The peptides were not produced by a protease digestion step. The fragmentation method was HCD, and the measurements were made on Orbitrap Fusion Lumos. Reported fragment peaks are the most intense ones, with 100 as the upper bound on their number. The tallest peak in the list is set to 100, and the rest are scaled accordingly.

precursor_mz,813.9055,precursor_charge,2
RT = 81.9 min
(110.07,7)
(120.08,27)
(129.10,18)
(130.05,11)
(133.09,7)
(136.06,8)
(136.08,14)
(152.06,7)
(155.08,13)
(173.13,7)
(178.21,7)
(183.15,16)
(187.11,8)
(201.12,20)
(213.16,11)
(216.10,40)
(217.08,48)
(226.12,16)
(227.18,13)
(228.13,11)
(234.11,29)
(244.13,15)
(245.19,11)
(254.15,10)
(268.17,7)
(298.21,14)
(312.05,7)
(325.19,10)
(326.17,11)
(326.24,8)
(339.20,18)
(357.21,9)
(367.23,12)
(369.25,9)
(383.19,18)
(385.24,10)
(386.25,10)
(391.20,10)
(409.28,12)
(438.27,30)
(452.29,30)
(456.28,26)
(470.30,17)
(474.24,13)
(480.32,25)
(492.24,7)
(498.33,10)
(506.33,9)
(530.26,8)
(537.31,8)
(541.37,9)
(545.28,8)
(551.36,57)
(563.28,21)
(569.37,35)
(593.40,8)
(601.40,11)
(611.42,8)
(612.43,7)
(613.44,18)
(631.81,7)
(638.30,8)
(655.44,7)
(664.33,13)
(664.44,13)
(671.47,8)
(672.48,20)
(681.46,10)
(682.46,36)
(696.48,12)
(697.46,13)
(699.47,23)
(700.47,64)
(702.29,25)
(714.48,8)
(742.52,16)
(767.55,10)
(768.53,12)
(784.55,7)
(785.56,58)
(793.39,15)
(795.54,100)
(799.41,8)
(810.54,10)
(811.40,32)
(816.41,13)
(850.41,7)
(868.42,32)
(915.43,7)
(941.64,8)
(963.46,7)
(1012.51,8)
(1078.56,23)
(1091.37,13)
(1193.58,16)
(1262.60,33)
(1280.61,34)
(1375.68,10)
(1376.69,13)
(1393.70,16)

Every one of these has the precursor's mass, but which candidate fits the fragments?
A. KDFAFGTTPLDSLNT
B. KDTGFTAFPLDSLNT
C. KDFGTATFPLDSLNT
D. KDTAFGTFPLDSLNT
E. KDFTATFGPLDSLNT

Option E, KDFTATFGPLDSLNT. The b and y ions that match come to 8 for A, 7 for B, 8 for C, 8 for D and 13 for E.

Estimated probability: 99%
Marked peaks: 120.08 [immonium F] | 216.10 [y(2)-H2O] | 217.08 [y(2)-NH3] | 226.12 [b(2)-H2O] | 234.11 [y(2)] | 244.13 [b(2)] | 268.17 [internal GPL] | 326.17 [internal PLD] | 383.19 [internal GPLD] | 391.20 [b(3)] | 474.24 [b(4)-H2O] | 492.24 [b(4)] | 545.28 [b(5)-H2O] | 563.28 [b(5)] | 631.81 [b(12)-H2O²⁺] | 664.33 [b(6)] | 793.39 [b(7)-H2O] | 811.40 [b(7)] | 816.41 [y(8)] | 850.41 [b(8)-H2O] | 868.42 [b(8)] | 1078.56 [b(10)] | 1193.58 [b(11)] | 1262.60 [b(12)-H2O] | 1280.61 [b(12)] | 1375.68 [b(13)-H2O] | 1376.69 [b(13)-H2O 13C] | 1393.70 [b(13)]